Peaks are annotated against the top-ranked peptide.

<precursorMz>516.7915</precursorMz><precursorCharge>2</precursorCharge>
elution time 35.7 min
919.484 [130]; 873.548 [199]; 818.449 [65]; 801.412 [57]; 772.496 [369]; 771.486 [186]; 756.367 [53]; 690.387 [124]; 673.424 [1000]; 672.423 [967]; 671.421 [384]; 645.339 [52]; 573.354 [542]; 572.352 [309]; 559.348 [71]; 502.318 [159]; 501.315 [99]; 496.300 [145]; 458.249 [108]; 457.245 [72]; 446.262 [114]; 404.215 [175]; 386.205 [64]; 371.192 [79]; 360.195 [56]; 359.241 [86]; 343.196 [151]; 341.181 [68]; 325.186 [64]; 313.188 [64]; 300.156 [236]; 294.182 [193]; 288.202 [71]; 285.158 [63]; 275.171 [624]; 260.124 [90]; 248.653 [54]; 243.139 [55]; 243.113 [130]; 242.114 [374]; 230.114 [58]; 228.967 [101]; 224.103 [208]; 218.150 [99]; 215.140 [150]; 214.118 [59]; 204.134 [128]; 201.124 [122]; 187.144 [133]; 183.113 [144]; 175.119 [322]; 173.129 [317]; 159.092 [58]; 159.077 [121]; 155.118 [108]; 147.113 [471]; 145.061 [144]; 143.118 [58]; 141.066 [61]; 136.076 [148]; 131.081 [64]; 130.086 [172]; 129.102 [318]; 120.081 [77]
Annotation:
y(1)-H2O	129.102
y(1)-NH3	130.086
y(1)	147.113
a(2)	187.144
y(2)	204.134
b(2)	215.140
b(3)-H2O	325.186
b(3)	343.196
y(4)	446.262
y(5)	559.348
y(6)	690.387
y(7)-NH3	801.412
y(7)	818.449
y(8)	919.484
Suggested sequence: ITQMILEGK (99%)
PTMs: none | Formula: C45H81N11O14S | Precursor error: -0.1 ppm | Backbone bonds with an ion: 7 of 8 | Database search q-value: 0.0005 | Residues the ladder does not order: L6-E7
Probably co-isolated: ASTVVANVLR/2 at m/z 515.30, with b(2) 159.077, y(1) 175.119, b(3) 260.124, y(2) 288.202, y(4) 501.315, y(5) 572.352, y(6) 671.421

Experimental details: Conditions of this sample: organism: Metallosphaera javensis; material: whole cells; treatment: none (host monoculture). The protein sample was treated with trypsin for digestion. Fragmentation was carried out by HCD, with Orbitrap Exploris 480 as the instrument.